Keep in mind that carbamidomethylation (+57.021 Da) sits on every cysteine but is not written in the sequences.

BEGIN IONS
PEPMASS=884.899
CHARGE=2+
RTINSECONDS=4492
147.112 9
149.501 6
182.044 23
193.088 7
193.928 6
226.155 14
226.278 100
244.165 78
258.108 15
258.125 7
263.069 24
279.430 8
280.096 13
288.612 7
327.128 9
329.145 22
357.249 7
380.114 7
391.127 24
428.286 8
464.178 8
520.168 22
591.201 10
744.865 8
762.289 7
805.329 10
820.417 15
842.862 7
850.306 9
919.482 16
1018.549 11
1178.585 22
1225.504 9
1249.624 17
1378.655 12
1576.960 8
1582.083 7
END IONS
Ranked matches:
1) DM[Oxidation]QEACVVDNYALPK | 99%
Chemical formula: C74H117N19O27S2
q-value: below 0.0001
Protein's organism: Chlamydomonas reinhardtii
Ions assigned: 147.11 (y1); 244.17 (y2); 357.25 (y3); 428.29 (y4); 820.42 (y7); 919.48 (y8); 1018.55 (y9); 1178.59 (y10); 1249.62 (y11); 1378.66 (y12); 263.07 (b2); 391.13 (b3); 520.17 (b4); 591.20 (b5); 850.31 (b7); 226.16 (y2-H2O); 744.87 (y13-H2O++); 327.13 (b3-CH4SO); 258.11 (internal-QE); 329.15 (internal-QEA); 464.18 (internal-DNYA)

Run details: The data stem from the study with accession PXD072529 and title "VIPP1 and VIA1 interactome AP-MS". Species in the dataset: Synechocystis sp. PCC 6803 and Chlamydomonas reinhardtii. Protein cleavage by trypsin. Ions fragmented via HCD.